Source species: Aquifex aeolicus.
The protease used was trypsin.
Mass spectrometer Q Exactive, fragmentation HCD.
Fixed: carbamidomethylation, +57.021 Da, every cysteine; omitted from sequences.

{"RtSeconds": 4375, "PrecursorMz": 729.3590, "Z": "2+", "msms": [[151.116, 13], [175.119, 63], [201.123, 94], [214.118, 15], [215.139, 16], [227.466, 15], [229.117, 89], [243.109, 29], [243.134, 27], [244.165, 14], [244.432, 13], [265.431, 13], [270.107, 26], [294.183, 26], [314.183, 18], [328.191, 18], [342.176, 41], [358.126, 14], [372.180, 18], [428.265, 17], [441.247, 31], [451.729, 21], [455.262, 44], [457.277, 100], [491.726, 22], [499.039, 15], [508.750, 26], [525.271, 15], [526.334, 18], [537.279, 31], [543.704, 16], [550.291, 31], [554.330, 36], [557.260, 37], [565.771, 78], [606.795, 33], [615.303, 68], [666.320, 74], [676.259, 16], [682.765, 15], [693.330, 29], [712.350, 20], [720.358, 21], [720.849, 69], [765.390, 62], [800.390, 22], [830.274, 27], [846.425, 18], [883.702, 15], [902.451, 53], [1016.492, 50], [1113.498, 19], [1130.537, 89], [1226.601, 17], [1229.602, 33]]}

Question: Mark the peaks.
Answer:
  175.119 y1
  537.279 y4
  666.320 y5
  765.390 y6
  902.451 y7
  451.729 y7²⁺
  1016.492 y8
  508.750 y8²⁺
  1130.537 y9
  565.771 y9²⁺
  1229.602 y10
  615.303 y10²⁺
  229.117 b2
  328.191 b3
  693.330 b6
  1113.498 y9-NH3
  557.260 y9-NH3²⁺
  606.795 y10-NH3²⁺
  201.123 a2
  720.358 precursor-H2O²⁺
  720.849 precursor-NH3²⁺
  214.118 internal VN
  441.247 internal IVNN

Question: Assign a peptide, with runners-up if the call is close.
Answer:
* DIVNNHVENFTR - 0.99